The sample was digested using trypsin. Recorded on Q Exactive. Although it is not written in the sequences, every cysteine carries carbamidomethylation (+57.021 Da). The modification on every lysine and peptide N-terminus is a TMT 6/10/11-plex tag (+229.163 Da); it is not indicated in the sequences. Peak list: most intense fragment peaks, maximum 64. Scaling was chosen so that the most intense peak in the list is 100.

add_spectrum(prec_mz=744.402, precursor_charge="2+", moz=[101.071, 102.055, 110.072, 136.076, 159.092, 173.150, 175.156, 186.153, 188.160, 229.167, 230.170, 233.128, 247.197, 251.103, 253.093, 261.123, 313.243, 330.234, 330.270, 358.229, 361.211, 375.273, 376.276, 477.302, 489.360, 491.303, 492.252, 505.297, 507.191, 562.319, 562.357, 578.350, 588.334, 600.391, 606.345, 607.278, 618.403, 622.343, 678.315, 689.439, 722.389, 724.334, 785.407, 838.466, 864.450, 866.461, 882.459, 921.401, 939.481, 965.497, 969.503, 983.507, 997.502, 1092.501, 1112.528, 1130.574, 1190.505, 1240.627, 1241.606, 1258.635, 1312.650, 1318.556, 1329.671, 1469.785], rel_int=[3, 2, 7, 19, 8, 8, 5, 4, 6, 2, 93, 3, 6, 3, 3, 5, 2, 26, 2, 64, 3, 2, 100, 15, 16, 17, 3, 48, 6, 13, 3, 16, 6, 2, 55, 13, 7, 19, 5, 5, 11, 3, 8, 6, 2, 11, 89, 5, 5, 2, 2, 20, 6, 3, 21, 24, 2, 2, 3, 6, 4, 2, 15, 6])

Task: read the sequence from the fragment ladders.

Precursor (2+) at m/z 744.402: neutral mass 1486.789 Da.

Take water plus a proton (19.018) as the start and read the y series from the C-terminus:
y1 376.276: +357.258 = K(+229.16)
y2 491.303: +115.027 = D
y3 622.343: +131.040 = M
y4 785.407: +163.064 = Y
y5 882.459: +97.052 = P
y6 983.507: +101.048 = T
y7 1130.574: +147.067 = F
Step from the last y ion to MH+: 357.22 = Q with the terminal +229.16

b series read N-terminus first; origin at a proton (1.007):
b1 358.229: +357.222 = Q with the terminal +229.16
b2 505.297: +147.068 = F
b3 606.345: +101.048 = T
b5 866.461: +260.116 = possibly L/I + M(+15.99), or P + Y (order not shown)
b6 997.502: +131.041 = M
b7 1112.528: +115.026 = D
Step from the last b ion to MH+ less water: 357.26 = K(+229.16)

The spectrum is assigned to QFTPYMDK, calculated mass 1486.790 Da.

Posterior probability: 0.99
Fragment assignments:
101.071	imm. Q
136.076	imm. Y
230.170	tag ion
233.128	int(PY-28)
261.123	int(PY)
330.234	a1
358.229	b1
376.276	y1
477.302	a2
491.303	y2
492.252	y6(2+)
505.297	b2
507.191	int(PYMD)
578.350	a3
588.334	b3-18
606.345	b3
622.343	y3
785.407	y4
838.466	a5
864.450	y5-18
866.461	b5
882.459	y5
965.497	y6-18
969.503	a6
983.507	y6
997.502	b6
1112.528	b7
1130.574	y7